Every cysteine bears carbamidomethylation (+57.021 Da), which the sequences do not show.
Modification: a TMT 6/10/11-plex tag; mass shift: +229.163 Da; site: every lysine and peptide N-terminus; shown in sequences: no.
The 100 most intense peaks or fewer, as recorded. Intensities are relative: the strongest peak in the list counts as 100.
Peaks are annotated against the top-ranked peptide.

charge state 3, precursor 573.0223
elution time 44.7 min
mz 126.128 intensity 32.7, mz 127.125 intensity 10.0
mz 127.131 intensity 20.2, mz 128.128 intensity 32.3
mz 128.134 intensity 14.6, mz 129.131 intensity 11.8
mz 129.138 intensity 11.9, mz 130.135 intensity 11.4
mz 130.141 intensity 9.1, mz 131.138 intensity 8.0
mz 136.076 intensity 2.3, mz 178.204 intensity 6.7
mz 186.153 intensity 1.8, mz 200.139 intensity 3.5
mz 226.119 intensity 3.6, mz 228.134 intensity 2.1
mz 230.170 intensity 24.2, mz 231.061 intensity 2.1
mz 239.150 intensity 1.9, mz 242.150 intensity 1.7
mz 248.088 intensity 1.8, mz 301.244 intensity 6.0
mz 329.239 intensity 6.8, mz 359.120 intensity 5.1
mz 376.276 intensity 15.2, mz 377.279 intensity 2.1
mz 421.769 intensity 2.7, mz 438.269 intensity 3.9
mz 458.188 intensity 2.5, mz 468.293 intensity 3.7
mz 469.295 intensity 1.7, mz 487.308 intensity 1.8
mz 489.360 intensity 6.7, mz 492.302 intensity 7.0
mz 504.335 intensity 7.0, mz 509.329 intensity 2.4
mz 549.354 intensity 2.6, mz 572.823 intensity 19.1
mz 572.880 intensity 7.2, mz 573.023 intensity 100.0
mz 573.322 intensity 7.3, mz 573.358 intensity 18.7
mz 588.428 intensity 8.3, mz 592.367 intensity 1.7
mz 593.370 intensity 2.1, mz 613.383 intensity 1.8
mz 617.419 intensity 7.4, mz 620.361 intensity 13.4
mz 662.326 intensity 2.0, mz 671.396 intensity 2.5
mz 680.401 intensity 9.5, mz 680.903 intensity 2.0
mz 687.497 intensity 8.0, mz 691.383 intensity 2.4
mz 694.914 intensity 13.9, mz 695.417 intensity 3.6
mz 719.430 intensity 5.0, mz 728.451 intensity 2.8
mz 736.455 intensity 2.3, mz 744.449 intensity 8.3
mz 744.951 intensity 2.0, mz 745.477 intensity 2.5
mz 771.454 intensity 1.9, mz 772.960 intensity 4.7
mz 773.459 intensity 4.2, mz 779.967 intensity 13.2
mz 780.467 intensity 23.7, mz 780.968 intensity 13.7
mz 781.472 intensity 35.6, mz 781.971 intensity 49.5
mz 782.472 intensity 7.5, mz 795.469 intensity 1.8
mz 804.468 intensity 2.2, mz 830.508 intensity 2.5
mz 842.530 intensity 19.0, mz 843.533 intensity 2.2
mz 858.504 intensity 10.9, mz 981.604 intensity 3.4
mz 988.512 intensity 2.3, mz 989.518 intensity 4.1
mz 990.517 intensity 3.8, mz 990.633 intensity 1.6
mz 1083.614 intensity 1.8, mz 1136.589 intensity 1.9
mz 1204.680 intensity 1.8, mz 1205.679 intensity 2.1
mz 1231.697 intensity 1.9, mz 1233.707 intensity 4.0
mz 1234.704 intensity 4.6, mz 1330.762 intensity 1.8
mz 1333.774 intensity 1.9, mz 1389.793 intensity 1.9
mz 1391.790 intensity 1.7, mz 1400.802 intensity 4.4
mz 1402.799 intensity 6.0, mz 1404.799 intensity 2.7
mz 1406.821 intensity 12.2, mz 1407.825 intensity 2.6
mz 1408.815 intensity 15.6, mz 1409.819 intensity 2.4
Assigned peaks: 376.28 (y(1)), 504.34 (y(2)), 617.42 (y(3)), 745.48 (y(4)), 842.53 (y(5)), 421.77 (y(5)++), 549.35 (y(7)++), 613.38 (y(8)++), 694.91 (y(9)++), 329.24 (b(1)), 492.30 (b(2)), 620.36 (b(3)), 719.43 (b(4)), 438.27 (b(5)++), 671.40 (b(9)++), 487.31 (y(2)-NH3), 728.45 (y(4)-NH3), 981.60 (y(6)-NH3), 858.50 (b(5)-NH3), 1083.61 (b(7)-NH3), 301.24 (a(1)), 592.37 (a(3)), 573.02 (parent+++), 136.08 (imm(Y)), 230.17 (intact tag), 126.13 (tag reporter), 127.13 (tag reporter), 127.13 (tag reporter), 128.13 (tag reporter), 128.13 (tag reporter), 129.13 (tag reporter), 129.14 (tag reporter), 130.14 (tag reporter), 130.14 (tag reporter), 131.14 (tag reporter), 377.28 (y(1) isotope), 573.36 (parent+++ isotope), 695.42 (y(9)++ isotope), 843.53 (y(5) isotope)
Top hit: VYQVRPQLQK
Estimated probability: 99%
Modified residues: only the fixed ones
Precursor error: -0.1 ppm
Intensity explained: 55%
Cleavages seen: 9 of 9
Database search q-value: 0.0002
Taxon: Mus musculus
Residues whose order the peaks leave open: none

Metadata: Biological source: Mus musculus. Recorded for this sample: run type: fraction series; material: liver; genotype: Hlcs floxed; time: 24 h fasted; tmt mix: eGFP-injected control and iCre-injected Hlcs liver knockout; fraction: 11. Proteins were digested with trypsin. The fragmentation method was HCD, and the measurements were made on Orbitrap Fusion Lumos.